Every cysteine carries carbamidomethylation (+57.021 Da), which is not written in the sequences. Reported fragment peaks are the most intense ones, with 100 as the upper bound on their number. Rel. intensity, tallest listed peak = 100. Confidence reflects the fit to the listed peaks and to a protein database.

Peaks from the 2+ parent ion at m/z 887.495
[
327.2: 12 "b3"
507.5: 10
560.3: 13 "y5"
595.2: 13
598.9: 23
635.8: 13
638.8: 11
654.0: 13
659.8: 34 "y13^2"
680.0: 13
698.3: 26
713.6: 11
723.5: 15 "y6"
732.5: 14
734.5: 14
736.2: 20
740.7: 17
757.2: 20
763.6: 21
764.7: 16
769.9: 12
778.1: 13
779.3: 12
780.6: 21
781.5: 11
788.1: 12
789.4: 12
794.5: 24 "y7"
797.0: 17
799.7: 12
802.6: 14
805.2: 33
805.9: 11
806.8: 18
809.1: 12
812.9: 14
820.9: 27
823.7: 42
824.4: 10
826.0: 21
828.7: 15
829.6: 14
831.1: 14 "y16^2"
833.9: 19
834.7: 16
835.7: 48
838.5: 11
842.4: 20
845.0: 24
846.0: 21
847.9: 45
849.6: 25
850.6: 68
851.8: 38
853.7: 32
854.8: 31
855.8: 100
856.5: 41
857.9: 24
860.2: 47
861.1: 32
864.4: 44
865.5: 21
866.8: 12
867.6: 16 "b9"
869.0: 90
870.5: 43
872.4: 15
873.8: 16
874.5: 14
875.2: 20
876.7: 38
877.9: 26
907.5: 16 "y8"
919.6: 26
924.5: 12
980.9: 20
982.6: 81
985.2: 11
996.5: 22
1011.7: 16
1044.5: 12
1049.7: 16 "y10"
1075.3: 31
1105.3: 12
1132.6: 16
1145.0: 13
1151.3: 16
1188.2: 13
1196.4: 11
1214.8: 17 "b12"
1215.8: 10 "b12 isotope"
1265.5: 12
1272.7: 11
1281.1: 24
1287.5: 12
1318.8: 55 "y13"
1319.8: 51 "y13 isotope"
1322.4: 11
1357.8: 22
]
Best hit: IVNEPTAAAIAYGLDKK
How sure: 90%
PTMs: none
Elemental formula: C80H132N20O25
Monoisotopic mass: 1772.9672 Da
Explained intensity: 13%
Bond coverage: 8 of 16
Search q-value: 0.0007
Taxon: Serendipita vermifera
Residues whose order the peaks leave open: V2-N3, P5-A7, G13-K17

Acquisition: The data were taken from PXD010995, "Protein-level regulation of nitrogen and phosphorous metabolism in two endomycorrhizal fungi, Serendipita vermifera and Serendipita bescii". The sample analysed here came from Serendipita vermifera MAFF 305830. Conditions of this sample: method: 2D LC-MS/MS, LTQ Orbitrap. Peptides were produced with trypsin as the protease. The fragment scans are low resolution (about ±0.5 m/z).